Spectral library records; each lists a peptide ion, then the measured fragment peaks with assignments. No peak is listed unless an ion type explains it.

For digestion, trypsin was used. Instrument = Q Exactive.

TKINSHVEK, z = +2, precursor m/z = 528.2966
- mass 129.1023, intensity 100, annotation y1-H2O
- mass 130.0867, intensity 12, annotation y1-NH3
- mass 147.1127, intensity 10, annotation y1
- mass 230.1501, intensity 12, annotation b2
- mass 258.1451, intensity 9, annotation y2-H2O
- mass 276.1543, intensity 2, annotation y2
- mass 324.1676, intensity 3, annotation internal-SHV
- mass 339.1401, intensity 6, annotation internal-NSH
- mass 343.2335, intensity 2, annotation b3
- mass 375.2261, intensity 2, annotation y3
- mass 438.2090, intensity 2, annotation internal-NSHV
- mass 452.2257, intensity 10, annotation internal-INSH
- mass 512.2822, intensity 3, annotation y4
- mass 599.3117, intensity 3, annotation y5
- mass 713.3589, intensity 6, annotation y6
- mass 826.4388, intensity 13, annotation y7
P(correct): 99%

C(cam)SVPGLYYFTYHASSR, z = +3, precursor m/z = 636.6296
- mass 120.0809, intensity 14, annotation imm. F
- mass 127.0865, intensity 11, annotation internal-PG-CO
- mass 133.0429, intensity 14, annotation a1
- mass 136.0756, intensity 75, annotation imm. Y
- mass 155.0815, intensity 100, annotation internal-PG
- mass 175.1190, intensity 24, annotation y1
- mass 220.0750, intensity 39, annotation a2
- mass 230.0593, intensity 59, annotation b2-H2O
- mass 248.0698, intensity 44, annotation b2
- mass 268.1653, intensity 72, annotation internal-PGL
- mass 279.1430, intensity 9, annotation y5²⁺
- mass 301.1310, intensity 10, annotation internal-YH
- mass 329.1278, intensity 57, annotation b3-H2O
- mass 347.1384, intensity 21, annotation b3
- mass 349.1837, intensity 10, annotation y3
- mass 420.2201, intensity 31, annotation y4
- mass 431.2292, intensity 15, annotation internal-PGLY
- mass 557.2795, intensity 30, annotation y5
- mass 720.3420, intensity 28, annotation y6
- mass 821.3887, intensity 46, annotation y7
- mass 968.4579, intensity 64, annotation y8
- mass 1131.5211, intensity 58, annotation y9
- mass 1294.5861, intensity 29, annotation y10
P(correct): 99%

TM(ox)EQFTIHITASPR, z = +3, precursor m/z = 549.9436
- mass 120.0809, intensity 35, annotation imm. F
- mass 175.1191, intensity 16, annotation y1
- mass 185.0917, intensity 24, annotation b2-CH4SO
- mass 223.1551, intensity 26, annotation internal-IH-CO
- mass 240.0976, intensity 16, annotation internal-EQ-H2O
- mass 249.0906, intensity 21, annotation b2
- mass 251.1502, intensity 27, annotation internal-IH
- mass 255.1446, intensity 29, annotation y2-NH3
- mass 258.1078, intensity 29, annotation internal-EQ
- mass 391.2200, intensity 30, annotation y7²⁺
- mass 430.2414, intensity 20, annotation y4
- mass 531.2883, intensity 100, annotation y5
- mass 644.3732, intensity 71, annotation y6
- mass 781.4314, intensity 61, annotation y7
- mass 894.5196, intensity 18, annotation y8
- mass 995.5650, intensity 17, annotation y9
- mass 1142.6257, intensity 13, annotation y10
P(correct): 99%

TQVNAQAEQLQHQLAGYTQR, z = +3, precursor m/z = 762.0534
- mass 136.0757, intensity 9, annotation imm. Y
- mass 158.0923, intensity 5, annotation y1-NH3
- mass 175.1190, intensity 14, annotation y1
- mass 186.0872, intensity 10, annotation internal-NA
- mass 200.1030, intensity 10, annotation internal-AQ
- mass 202.1184, intensity 6, annotation a2
- mass 212.1028, intensity 10, annotation b2-H2O
- mass 214.1185, intensity 11, annotation internal-VN
- mass 230.1134, intensity 100, annotation b2
- mass 266.1248, intensity 6, annotation internal-QH
- mass 285.1558, intensity 9, annotation internal-VNA
- mass 314.1454, intensity 11, annotation internal-NAQ
- mass 329.1451, intensity 12, annotation internal-QAE
- mass 329.1824, intensity 9, annotation b3
- mass 404.2253, intensity 9, annotation y3
- mass 537.2791, intensity 8, annotation y9²⁺
- mass 567.2876, intensity 5, annotation y4
- mass 624.3099, intensity 24, annotation y5
- mass 695.3468, intensity 30, annotation y6
- mass 808.4305, intensity 30, annotation y7
- mass 821.9167, intensity 9, annotation y14²⁺
- mass 877.4374, intensity 9, annotation y15-NH3²⁺
- mass 919.4614, intensity 6, annotation y8-NH3
- mass 921.4640, intensity 5, annotation y16²⁺
- mass 936.4889, intensity 30, annotation y8
- mass 1073.5487, intensity 38, annotation y9
- mass 1184.5818, intensity 7, annotation y10-NH3
- mass 1201.6062, intensity 24, annotation y10
- mass 1314.6917, intensity 15, annotation y11
- mass 1442.7517, intensity 8, annotation y12
- mass 1571.7910, intensity 8, annotation y13
- mass 1642.8335, intensity 7, annotation y14
P(correct): 99%

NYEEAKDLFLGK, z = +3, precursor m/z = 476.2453
- mass 120.0809, intensity 58, annotation imm. F
- mass 129.1022, intensity 100, annotation y1-H2O
- mass 130.0862, intensity 26, annotation y1-NH3
- mass 136.0757, intensity 60, annotation imm. Y
- mass 147.1128, intensity 28, annotation y1
- mass 186.1237, intensity 17, annotation y2-H2O
- mass 187.1076, intensity 8, annotation y2-NH3
- mass 200.1389, intensity 7, annotation internal-AK
- mass 201.1232, intensity 7, annotation internal-DL-CO
- mass 204.1343, intensity 70, annotation y2
- mass 229.1180, intensity 8, annotation internal-DL
- mass 233.1647, intensity 10, annotation internal-LF-CO
- mass 250.1184, intensity 24, annotation a2
- mass 261.0872, intensity 9, annotation b2-NH3
- mass 261.1594, intensity 8, annotation internal-LF
- mass 317.2180, intensity 28, annotation y3
- mass 376.1860, intensity 9, annotation internal-DLF
- mass 464.2867, intensity 20, annotation y4
- mass 501.7842, intensity 9, annotation y9-H2O²⁺
- mass 566.3063, intensity 8, annotation y10-H2O²⁺
- mass 577.3705, intensity 8, annotation y5
- mass 692.3971, intensity 15, annotation y6
P(correct): 99%

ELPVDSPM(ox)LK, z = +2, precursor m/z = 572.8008
- mass 129.1022, intensity 100, annotation y1-H2O
- mass 130.0864, intensity 28, annotation y1-NH3
- mass 147.1128, intensity 37, annotation y1
- mass 215.1389, intensity 73, annotation a2
- mass 440.2878, intensity 22, annotation y4-CH4SO
- mass 504.2872, intensity 20, annotation y4
- mass 527.3194, intensity 17, annotation y5-CH4SO
- mass 591.3184, intensity 22, annotation y5
- mass 642.3453, intensity 34, annotation y6-CH4SO
- mass 706.3430, intensity 36, annotation y6
- mass 741.4149, intensity 18, annotation y7-CH4SO
- mass 805.4117, intensity 18, annotation y7
- mass 838.4659, intensity 17, annotation y8-CH4SO
- mass 902.4769, intensity 15, annotation y8
P(correct): 99%